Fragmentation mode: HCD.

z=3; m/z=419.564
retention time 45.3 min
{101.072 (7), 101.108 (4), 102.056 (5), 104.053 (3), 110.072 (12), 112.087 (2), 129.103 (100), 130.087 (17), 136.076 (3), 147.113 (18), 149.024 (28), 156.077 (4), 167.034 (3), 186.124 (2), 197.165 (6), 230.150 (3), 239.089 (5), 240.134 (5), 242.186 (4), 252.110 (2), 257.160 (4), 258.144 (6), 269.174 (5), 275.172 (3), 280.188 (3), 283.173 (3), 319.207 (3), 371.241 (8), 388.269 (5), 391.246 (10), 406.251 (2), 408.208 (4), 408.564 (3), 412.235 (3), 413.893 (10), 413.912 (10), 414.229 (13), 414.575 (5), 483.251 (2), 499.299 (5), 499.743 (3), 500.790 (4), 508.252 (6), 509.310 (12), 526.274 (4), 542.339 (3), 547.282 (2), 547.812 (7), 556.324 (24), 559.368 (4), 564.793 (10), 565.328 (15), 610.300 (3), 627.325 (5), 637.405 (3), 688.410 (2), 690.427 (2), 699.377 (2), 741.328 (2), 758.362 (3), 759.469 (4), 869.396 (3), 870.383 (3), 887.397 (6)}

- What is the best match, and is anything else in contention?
  KLKEMTNHQK
Confidence: confident, 99%
Alternative assignments: none in contention

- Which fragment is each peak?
  147.11: y(1)+
275.17: y(2)+
412.24: y(3)+
526.27: y(4)+
627.33: y(5)+
758.36: y(6)+
887.40: y(7)+
508.25: y(8)++
564.79: y(9)++
242.19: b(2)+
129.10: y(1)-H2O+
130.09: y(1)-NH3+
257.16: y(2)-H2O+
258.14: y(2)-NH3+
610.30: y(5)-NH3+
741.33: y(6)-NH3+
869.40: y(7)-H2O+
870.38: y(7)-NH3+
499.74: y(8)-NH3++
414.23: b(7)-H2O++
483.25: b(8)-NH3++
547.28: b(9)-NH3++
101.11: a(1)+
413.89: precursor-NH3+++
101.07: Q immonium
102.06: E immonium
104.05: M immonium
110.07: H immonium

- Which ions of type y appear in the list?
  y1, y2, y3, y4, y5, y6, y7, y8 and y9.

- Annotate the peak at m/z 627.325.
  m/z 627.325 corresponds to y(5)+, i.e. the last 5 residues (TNHQK), charge 1+.